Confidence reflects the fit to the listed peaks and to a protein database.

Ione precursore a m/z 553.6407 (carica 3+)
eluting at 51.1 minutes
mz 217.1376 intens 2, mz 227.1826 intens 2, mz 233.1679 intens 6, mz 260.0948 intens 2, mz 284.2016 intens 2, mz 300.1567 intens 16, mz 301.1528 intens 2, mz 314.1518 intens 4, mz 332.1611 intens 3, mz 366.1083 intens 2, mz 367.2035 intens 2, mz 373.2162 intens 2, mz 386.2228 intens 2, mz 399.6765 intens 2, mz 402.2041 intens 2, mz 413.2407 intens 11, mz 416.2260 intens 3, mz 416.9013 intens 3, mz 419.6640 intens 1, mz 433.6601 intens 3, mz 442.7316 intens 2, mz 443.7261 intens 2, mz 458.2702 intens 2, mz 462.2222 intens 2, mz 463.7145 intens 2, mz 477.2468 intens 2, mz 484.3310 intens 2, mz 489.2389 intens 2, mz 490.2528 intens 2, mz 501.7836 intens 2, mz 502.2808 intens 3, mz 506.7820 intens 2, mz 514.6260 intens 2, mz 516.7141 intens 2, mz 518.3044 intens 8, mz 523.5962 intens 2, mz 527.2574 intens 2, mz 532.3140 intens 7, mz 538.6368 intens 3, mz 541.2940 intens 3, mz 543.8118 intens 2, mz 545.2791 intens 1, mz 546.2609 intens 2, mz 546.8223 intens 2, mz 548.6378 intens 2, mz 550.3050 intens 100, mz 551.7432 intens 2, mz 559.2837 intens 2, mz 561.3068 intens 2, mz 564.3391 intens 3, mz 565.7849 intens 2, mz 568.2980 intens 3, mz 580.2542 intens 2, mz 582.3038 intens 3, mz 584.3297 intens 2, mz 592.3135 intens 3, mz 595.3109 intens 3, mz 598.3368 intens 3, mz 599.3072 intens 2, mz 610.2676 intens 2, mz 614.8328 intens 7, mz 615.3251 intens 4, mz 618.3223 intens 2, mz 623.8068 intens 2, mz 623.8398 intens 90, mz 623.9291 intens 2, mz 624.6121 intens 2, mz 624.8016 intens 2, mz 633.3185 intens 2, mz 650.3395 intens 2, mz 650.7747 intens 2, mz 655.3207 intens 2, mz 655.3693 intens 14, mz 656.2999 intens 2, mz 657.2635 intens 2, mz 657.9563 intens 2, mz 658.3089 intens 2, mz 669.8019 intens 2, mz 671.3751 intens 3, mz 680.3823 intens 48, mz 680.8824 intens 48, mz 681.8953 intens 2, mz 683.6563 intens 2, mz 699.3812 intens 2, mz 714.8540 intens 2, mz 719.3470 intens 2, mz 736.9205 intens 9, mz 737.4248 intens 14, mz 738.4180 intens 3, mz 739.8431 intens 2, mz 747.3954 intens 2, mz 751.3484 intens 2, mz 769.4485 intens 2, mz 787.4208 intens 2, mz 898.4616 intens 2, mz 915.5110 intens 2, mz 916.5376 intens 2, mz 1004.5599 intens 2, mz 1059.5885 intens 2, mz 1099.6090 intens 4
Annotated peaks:
300.16 → b3
314.15 → internal FPS-18
332.16 → internal FPS
413.24 → b4
458.27 → y7^2
501.78 → y8^2
502.28 → y8^2 isotope
518.30 → y4
541.29 → y9-18^2
550.31 → y9^2
582.30 → internal PSFIH
614.83 → b11^2
615.33 → y10-17^2
623.84 → y10^2
655.37 → y5
671.38 → y11-18^2
680.38 → y11^2
680.88 → y11^2 isotope
736.92 → y12^2
737.42 → y12^2 isotope
915.51 → y7
1004.56 → b9
1099.61 → y9
Candidate: DALLFPSFIHSQKR
Estimated confidence: very high
Modified residues: none
Elemental formula: C77H119N21O20
Monoisotopic mass: 1657.8940 Da
Cleavages seen: 9 of 13
Protein match: Catalase (CAT, P00432)
Residues: 157-170
Precursor neutral mass: 1657.900 Da
Residues the ladder does not order: D1-A2, F8-I9, Q12-R14

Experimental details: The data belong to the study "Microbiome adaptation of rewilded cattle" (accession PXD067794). Sample source (organism): Bos taurus. Sample conditions: material: feces; setting: rewilded free-ranging herd, forest and coastal foraging; extract: microbial cell protein, in-gel tryptic digest. enzyme=trypsin. Run on timsTOF Pro.